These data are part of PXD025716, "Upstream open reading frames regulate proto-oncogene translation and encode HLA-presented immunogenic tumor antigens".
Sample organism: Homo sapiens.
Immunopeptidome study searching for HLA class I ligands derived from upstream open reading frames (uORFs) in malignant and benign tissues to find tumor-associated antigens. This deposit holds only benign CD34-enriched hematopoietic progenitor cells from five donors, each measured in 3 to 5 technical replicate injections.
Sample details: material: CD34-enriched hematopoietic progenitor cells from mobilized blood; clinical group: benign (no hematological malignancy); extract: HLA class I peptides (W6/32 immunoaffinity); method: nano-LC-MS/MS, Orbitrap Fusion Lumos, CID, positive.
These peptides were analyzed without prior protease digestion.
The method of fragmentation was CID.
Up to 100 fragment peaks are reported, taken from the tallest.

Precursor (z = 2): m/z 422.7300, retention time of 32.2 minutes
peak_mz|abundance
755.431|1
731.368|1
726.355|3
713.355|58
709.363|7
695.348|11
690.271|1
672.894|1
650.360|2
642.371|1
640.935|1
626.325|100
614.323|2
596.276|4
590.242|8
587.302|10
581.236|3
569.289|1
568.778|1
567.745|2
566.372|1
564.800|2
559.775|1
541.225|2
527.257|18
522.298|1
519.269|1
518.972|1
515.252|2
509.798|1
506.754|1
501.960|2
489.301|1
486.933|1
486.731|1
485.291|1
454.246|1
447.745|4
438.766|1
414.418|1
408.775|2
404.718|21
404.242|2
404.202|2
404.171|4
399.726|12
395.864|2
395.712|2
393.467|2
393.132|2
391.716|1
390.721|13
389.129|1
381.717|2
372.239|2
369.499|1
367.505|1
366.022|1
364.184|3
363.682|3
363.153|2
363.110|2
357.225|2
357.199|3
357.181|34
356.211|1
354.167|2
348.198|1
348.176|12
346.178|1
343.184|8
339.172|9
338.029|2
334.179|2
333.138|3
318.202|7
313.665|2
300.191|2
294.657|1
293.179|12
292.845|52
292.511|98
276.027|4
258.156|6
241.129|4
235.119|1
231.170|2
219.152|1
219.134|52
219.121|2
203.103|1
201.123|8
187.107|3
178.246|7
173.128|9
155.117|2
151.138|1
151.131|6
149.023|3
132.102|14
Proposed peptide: TRGPDVSL
Chance of being right: 0.95
Formula: C35H61N11O13
Theoretical neutral mass: 843.4450 Da
Bond coverage: 4 of 7
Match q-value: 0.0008
Protein: E3 ubiquitin-protein ligase NEURL1B (NEURL1B, A8MQ27)
Location: 285-292
Protein's organism: Homo sapiens
Neutral mass: 843.445 Da
Fragment annotation: [(132.102, "y1+"), (219.134, "y2+"), (318.202, "y3+"), (587.302, "y6+"), (258.156, "b2+"), (527.257, "b5+"), (626.325, "b6+"), (313.665, "b6++"), (713.355, "b7+"), (357.181, "b7++"), (201.123, "y2-H2O+"), (300.191, "y3-H2O+"), (569.289, "y6-H2O+"), (241.129, "b2-NH3+"), (695.348, "b7-H2O+"), (348.176, "b7-H2O++"), (187.107, "VS internal")]